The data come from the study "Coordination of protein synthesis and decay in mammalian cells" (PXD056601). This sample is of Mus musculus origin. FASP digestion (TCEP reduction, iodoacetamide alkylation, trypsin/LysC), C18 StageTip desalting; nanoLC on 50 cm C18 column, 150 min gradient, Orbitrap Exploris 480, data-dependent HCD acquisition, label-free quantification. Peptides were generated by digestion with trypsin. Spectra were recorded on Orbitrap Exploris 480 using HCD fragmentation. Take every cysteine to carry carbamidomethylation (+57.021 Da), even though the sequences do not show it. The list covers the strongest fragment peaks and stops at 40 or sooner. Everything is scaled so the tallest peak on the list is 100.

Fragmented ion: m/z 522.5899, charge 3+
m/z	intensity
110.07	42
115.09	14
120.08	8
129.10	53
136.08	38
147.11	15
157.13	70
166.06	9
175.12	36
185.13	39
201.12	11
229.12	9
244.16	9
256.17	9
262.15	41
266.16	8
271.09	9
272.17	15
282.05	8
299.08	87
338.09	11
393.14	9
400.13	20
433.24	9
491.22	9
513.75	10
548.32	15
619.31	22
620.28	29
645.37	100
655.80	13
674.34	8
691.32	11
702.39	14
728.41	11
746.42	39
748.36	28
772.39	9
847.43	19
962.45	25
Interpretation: ALAAGGYDVEKNN(+0.98)SR (highly likely, 90%); or ALAAGGYDVEKN(+0.98)NSR (less likely, 10%)
Positional isomers that this scan does not fully resolve.
Elemental formula: C65H104N20O25
Theoretical neutral mass: 1564.7481 Da
Precursor mass error: -0.2 ppm
Matched intensity: 44%
Bond coverage: 10 of 14
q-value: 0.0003
Observed mass: 1564.748 Da
Fragment assignments (first sequence): immonium Y 136.08, a2 157.13, y1 175.12, b2 185.13, int. VE-CO 201.12, int. VE 229.12, b3 256.17, y2 262.15, int. GGYD 393.14, y4 491.22, y5 619.31, y11(2+) 620.28, y12(2+) 655.80, y13(2+) 691.32, y6 748.36, y7 847.43, y8 962.45